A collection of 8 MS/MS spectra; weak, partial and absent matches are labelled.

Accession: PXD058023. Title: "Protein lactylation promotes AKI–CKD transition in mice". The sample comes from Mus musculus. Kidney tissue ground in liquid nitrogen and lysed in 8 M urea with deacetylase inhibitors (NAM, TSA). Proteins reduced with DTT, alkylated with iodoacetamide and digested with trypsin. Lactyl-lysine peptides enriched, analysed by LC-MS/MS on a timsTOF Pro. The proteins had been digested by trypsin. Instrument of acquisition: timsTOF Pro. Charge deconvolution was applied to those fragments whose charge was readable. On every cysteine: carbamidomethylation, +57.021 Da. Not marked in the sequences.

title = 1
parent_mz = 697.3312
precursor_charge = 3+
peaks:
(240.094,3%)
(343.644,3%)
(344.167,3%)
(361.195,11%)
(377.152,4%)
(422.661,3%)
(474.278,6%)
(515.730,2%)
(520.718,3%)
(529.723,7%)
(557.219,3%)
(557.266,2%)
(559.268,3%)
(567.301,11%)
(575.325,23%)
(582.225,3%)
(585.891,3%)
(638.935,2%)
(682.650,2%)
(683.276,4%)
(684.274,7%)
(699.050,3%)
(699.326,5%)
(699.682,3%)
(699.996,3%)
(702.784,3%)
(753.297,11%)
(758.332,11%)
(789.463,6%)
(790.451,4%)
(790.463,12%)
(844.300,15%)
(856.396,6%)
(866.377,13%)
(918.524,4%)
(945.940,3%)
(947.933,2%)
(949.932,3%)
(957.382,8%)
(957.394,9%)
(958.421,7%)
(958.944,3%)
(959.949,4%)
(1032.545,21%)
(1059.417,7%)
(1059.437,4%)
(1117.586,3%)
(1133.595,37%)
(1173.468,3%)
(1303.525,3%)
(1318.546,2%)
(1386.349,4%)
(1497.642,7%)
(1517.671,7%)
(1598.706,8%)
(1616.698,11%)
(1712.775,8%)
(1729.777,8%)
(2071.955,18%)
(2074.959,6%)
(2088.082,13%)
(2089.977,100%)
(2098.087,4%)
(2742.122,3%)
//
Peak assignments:
y2 361.195
y3 474.278
y4 575.325
y5 789.463
y7 1032.545
y8 1133.595
y8++ 567.301
b6 684.274
b7 844.300
b7++ 422.661
b8 957.394
b9++ 529.723
b10 1173.468
b12++ 758.332
b13 1616.698
b14 1729.777
b15++ 958.421
y2-NH3 344.167
b9-H2O++ 520.718
b12-H2O 1497.642
b13-H2O 1598.706
b14-NH3 1712.775
b14-H2O++ 856.396
b15-NH3++ 949.932
prec 2089.977
internal-TDQK[hydroxyisobutyryl] 559.268
Proposed peptide: HAM[Oxidation]AEQCITDQK[hydroxyisobutyryl]TLWR (90%)

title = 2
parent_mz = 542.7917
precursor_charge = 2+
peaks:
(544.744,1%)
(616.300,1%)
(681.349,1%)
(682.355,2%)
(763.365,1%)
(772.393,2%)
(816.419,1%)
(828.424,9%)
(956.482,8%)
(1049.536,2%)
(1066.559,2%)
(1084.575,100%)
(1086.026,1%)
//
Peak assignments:
y4 681.349
y5 828.424
y6 956.482
prec 1084.575
Proposed peptide: KQFEK[hydroxyisobutyryl]YR (35%)

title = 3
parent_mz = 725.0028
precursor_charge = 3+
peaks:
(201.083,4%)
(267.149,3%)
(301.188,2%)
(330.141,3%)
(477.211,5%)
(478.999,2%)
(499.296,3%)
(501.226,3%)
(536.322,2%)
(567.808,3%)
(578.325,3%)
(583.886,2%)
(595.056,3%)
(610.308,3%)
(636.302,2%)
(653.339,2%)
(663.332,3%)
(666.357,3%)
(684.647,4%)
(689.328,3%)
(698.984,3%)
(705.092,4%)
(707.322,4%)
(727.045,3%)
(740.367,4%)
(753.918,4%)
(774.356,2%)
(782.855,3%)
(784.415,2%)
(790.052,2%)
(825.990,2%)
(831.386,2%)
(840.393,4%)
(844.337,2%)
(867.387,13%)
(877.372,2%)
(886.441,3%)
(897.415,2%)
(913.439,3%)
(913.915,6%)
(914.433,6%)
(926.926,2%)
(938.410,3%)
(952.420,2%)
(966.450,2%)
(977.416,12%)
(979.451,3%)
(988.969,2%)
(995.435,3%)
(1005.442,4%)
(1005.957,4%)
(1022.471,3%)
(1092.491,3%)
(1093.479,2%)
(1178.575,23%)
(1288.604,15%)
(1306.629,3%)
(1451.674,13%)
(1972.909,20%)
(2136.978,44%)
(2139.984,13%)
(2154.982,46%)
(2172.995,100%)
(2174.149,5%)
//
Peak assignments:
y6 867.387
y8 1178.575
y13++ 913.439
y14 1972.909
y15++ 1022.471
b2 201.083
b8 995.435
b9 1092.491
b10 1306.629
b12++ 782.855
y10-NH3++ 689.328
y12-NH3++ 831.386
b3-H2O 330.141
b4-H2O 477.211
b8-H2O 977.416
b10-H2O 1288.604
b15-NH3++ 1005.442
prec 2172.995
Proposed peptide: EAFFFHDTPK[hydroxyisobutyryl]EEEWFK (40%)

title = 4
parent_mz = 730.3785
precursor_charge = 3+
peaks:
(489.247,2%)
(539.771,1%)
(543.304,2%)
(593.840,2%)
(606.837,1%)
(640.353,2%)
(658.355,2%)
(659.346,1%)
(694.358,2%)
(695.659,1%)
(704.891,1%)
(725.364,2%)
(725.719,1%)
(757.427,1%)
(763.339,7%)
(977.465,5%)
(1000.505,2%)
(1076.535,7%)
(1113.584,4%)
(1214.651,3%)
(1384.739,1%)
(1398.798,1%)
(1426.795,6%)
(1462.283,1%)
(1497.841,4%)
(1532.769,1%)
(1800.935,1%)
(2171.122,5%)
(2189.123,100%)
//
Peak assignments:
y6 763.339
y7 977.465
y7++ 489.247
y8 1076.535
y10++ 659.346
b6 658.355
b7 757.427
b9 1000.505
b10 1113.584
b11++ 606.837
b12 1426.795
b13 1497.841
b6-H2O 640.353
b12-H2O++ 704.891
a12 1398.798
prec 2189.123
Proposed peptide: FKDPGLVDQLVK[hydroxyisobutyryl]ADSEWR (40%)

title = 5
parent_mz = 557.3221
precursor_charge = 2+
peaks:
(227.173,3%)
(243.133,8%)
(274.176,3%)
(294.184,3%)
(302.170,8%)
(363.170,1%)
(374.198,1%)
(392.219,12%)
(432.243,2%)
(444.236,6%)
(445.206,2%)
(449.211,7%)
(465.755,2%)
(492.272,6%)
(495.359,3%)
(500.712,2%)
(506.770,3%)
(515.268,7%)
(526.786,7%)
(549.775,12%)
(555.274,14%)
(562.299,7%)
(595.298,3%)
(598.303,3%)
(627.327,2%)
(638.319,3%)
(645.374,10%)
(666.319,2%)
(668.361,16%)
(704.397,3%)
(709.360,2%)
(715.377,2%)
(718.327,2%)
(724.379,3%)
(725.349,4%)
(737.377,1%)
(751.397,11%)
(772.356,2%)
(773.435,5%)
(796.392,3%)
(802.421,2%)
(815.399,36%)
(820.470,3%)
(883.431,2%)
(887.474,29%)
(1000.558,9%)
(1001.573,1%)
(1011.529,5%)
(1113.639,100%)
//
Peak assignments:
y2 294.184
y4 645.374
y5 773.435
y6 887.474
y6++ 444.236
y7 1000.558
b2 227.173
b6 820.470
y7-NH3++ 492.272
prec 1113.639
Proposed peptide: IINQK[hydroxyisobutyryl]HFK (90%)

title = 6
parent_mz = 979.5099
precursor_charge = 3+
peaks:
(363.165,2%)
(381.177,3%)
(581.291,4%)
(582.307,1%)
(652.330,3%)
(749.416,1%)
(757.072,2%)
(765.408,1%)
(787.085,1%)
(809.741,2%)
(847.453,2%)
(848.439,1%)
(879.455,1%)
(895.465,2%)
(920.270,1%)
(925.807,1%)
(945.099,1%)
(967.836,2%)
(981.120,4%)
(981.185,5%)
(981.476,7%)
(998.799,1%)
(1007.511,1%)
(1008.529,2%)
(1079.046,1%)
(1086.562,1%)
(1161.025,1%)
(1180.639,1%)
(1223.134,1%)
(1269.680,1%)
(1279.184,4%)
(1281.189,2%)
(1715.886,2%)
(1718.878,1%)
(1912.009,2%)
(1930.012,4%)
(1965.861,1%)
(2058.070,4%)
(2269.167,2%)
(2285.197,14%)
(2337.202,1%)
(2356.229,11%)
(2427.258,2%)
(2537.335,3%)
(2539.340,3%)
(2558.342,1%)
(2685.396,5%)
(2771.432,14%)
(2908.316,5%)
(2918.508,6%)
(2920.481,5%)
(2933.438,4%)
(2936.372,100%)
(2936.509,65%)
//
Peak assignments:
y3 381.177
y5 581.291
y6 652.330
y7 765.408
y8 879.455
y9 1007.511
y22 2558.342
b14 1715.886
b16 1930.012
b17 2058.070
b18++ 1086.562
b19 2285.197
b20 2356.229
b24 2771.432
y3-H2O 363.165
b16-H2O 1912.009
b22-NH3 2539.340
b22-H2O++ 1269.680
prec 2936.509
Proposed peptide: QHLQIQSSQSHLNK[hydroxyisobutyryl]TIQNLASIQSF (40%)

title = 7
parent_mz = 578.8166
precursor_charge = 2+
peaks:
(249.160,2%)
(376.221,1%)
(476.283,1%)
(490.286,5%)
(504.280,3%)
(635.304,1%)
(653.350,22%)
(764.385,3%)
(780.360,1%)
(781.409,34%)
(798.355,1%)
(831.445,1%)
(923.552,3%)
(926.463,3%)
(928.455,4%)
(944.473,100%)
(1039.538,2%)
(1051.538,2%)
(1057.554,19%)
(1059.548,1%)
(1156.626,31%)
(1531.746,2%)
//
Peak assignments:
y3 490.286
y4 653.350
y5 781.409
y6 944.473
y7 1057.554
b3 376.221
b4 504.280
y5-NH3 764.385
y6-H2O 926.463
y7-H2O 1039.538
a4 476.283
prec 1156.626
internal-QYK[hydroxyisobutyryl]E 635.304
Proposed peptide: VLYQYK[hydroxyisobutyryl]EK (90%)

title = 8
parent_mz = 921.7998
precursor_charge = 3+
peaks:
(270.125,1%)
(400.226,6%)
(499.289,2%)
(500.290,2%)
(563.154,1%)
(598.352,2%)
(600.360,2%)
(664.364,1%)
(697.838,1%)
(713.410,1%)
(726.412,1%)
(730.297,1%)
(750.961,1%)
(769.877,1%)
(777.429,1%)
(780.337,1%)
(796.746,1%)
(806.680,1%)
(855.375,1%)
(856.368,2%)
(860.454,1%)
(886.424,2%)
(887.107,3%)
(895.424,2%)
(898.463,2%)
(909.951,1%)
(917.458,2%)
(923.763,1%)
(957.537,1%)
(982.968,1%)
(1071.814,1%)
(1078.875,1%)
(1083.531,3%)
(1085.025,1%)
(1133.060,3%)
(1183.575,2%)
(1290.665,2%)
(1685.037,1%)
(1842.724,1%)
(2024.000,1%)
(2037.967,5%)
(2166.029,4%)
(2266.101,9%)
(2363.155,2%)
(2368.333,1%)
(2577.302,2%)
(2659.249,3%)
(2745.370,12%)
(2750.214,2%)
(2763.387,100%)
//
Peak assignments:
y8 855.375
y15++ 895.424
y17 2037.967
y18 2166.029
y18++ 1083.531
y19++ 1133.060
b4 400.226
b5 499.289
b6 598.352
b7 726.412
b13++ 777.429
b15++ 898.463
y15-H2O++ 886.424
prec 2763.387
Proposed peptide: GQTLVVQFTVK[hydroxyisobutyryl]HEQNIDCGGGYVK (35%)